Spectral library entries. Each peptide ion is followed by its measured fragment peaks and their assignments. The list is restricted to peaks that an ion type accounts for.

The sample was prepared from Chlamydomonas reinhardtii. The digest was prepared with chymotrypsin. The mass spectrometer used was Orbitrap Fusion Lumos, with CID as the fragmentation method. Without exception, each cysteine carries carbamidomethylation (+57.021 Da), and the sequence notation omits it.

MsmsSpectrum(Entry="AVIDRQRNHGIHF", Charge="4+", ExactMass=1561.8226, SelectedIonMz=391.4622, moz=np.array([143.118,166.086,171.113,364.200,427.218,464.915,473.250,497.936,630.850]), rel_int=np.array([0.053,0.016,0.022,0.015,0.028,1.000,0.013,0.113,0.011]), label=["a2+","y1+","b2+","b9+++","y10+++","y11+++","y4+","y12+++","b11++"])
Match probability: 99%